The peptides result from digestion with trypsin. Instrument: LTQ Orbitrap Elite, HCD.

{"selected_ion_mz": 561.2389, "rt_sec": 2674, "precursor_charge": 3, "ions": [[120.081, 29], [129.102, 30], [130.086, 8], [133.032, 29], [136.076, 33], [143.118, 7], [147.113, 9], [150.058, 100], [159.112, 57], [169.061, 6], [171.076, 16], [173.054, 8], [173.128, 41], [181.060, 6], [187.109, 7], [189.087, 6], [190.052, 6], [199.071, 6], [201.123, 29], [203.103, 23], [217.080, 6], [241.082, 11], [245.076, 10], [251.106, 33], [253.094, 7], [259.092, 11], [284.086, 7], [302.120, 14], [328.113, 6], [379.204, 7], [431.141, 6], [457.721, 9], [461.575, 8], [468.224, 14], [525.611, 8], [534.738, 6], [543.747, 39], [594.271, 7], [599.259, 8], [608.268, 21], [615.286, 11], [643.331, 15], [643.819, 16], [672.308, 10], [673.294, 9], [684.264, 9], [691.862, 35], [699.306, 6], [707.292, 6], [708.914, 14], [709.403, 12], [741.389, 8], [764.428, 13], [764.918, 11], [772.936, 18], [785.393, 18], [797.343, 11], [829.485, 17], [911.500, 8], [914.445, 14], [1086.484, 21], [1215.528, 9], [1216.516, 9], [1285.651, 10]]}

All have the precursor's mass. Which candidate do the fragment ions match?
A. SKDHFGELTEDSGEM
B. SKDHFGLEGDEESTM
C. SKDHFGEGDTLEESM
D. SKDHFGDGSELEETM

B = SKDHFGLEGDEESTM. Matched b and y ion counts: 6 for A, 12 for B, 6 for C and 5 for D.

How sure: high, 99%
Fragment assignments: imm. F at 120.081, y1 at 150.058, y2 at 251.106, int(EGDE) at 431.141, b8++ at 457.721, b4 at 468.224, b10-H2O++ at 534.738, b10++ at 543.747, b11-H2O++ at 599.259, b11++ at 608.268, b5 at 615.286, b6 at 672.308, b13-H2O++ at 707.292, b7 at 785.393, b8 at 914.445, b10 at 1086.484, b11 at 1215.528